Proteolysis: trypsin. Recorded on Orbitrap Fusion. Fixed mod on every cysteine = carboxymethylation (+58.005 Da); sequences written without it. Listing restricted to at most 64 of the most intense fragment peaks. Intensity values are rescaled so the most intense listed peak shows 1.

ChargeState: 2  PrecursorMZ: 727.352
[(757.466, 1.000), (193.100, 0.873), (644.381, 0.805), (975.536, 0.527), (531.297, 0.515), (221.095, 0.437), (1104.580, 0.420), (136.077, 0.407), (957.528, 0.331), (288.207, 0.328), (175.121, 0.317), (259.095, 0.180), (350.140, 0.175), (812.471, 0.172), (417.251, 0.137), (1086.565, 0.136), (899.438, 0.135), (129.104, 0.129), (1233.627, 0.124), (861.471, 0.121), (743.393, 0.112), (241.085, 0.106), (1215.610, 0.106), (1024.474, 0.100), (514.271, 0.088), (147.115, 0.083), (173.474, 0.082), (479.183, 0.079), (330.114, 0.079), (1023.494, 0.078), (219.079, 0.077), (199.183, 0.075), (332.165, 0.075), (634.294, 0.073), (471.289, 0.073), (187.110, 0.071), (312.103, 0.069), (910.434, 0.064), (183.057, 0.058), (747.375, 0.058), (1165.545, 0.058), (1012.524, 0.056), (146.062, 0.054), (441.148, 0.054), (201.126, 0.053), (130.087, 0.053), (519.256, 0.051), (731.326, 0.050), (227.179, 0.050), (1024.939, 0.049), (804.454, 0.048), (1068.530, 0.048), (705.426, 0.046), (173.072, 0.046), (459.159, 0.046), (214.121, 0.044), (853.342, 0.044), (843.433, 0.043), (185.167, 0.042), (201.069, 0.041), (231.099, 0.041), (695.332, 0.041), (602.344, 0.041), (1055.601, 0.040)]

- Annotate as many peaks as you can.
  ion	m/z
y1 +R	175.121
y2 +I	288.207
y3 +E	417.251
y4 +N	531.297
y5 +L	644.381
y6 +L	757.466
y7 +W(diox)	975.536
y8 +E	1104.580
y9 +E	1233.627
b2 +GY	221.095
b3 +E	350.140
b4 +E	479.183
y4-NH3	514.271
y7-H2O	957.528
y8-H2O	1086.565
y9-H2O	1215.610
a2	193.100
int(LL-CO)	199.183
int(LL)	227.179
int(EE-CO)	231.099
int(EE-H2O)	241.085
int(EE)	259.095
int(W(diox)L)	332.165
Imm-Y	136.077

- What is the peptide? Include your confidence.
  GYEEW(diox)LLNEIR - probable

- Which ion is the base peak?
  The m/z 757.466 peak is y6, meaning the last 6 residues (LLNEIR), charge 1+.

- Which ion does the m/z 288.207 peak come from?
  The ion at m/z 288.207 is y2, corresponding to the last 2 residues (IR), charge 1+.